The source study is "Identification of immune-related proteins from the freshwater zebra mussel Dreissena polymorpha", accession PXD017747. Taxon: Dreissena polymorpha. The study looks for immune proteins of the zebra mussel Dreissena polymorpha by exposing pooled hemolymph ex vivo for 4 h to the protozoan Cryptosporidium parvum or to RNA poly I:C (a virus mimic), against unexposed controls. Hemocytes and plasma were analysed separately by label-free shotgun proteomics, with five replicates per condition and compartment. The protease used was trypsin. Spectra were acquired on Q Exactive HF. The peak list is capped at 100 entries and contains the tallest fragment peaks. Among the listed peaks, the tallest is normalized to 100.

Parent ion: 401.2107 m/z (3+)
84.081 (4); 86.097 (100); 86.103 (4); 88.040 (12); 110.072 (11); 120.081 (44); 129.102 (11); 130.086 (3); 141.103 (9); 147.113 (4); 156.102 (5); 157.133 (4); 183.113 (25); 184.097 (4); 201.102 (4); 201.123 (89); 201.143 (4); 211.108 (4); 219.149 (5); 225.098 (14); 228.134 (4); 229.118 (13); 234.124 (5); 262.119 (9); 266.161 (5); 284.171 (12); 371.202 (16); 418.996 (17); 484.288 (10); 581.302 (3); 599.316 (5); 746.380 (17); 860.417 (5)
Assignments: imm(K-NH3) (84.081), imm(L/I) (86.097), a1 (88.040), imm(H) (110.072), imm(F) (120.081), y1-H2O (129.102), y1-NH3 (130.086), y1 (147.113), a2 (201.123), b2-H2O (211.108), int(SH) (225.098), int(LN) (228.134), b2 (229.118), int(NF-CO) (234.124), int(NF) (262.119), y2-H2O (266.161), y2 (284.171), y3 (371.202), y4 (484.288), y5-H2O (581.302), y5 (599.316), y6 (746.380), y7 (860.417)
Leading candidate: DLLNFDISHK
Match probability: 0.99
Runners-up: n/a
Modified residues: none
Chemical formula: C54H84N14O17
Theoretical neutral mass: 1200.6139 Da
Mass error: -3.0 ppm
Bond coverage: 8 of 9
Residues whose order the peaks leave open: D1-L2